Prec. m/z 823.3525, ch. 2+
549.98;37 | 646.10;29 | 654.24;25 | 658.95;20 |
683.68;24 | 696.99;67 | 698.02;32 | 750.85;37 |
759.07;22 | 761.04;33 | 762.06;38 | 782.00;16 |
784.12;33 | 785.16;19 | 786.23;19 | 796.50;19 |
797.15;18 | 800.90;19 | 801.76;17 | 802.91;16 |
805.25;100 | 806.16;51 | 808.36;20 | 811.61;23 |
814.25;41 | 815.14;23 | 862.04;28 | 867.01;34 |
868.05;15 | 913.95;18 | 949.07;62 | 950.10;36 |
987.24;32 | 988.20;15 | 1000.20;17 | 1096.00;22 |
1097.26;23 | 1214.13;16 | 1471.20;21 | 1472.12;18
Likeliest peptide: [Acetyl]-SSFDAFSTDGGDELR, 0.99
Chemical formula: C69H100N18O29; Precursor mass error: +0.1 ppm; Intensity explained: 47%; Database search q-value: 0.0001; Precursor neutral mass: 1644.690 Da; Stretches of unproven order: S1-A5, G10-L14
Explained peaks:
* 549.98 = b(5)
* 646.10 = y(6)
* 696.99 = b(6)
* 698.02 = b(6)+i
* 761.04 = y(7)
* 784.12 = b(7)
* 785.16 = b(7)+i
* 814.25 = precursor-18^2
* 862.04 = y(8)
* 867.01 = b(8)-18
* 868.05 = b(8)-18+i
* 949.07 = y(9)
* 950.10 = y(9)+i
* 1000.20 = b(9)
* 1096.00 = b(11)-18 or y(10)
* 1471.20 = b(14)
* 1472.12 = b(14)+i

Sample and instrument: Untargeted LC-MS runs of samples labelled Opuntia (prickly pear cactus), in two groups coded E and EndoR that were acquired on different occasions. Peptides were generated by digestion with trypsin. Fragmentation by CID. Fragment m/z values are accurate only to about 0.5.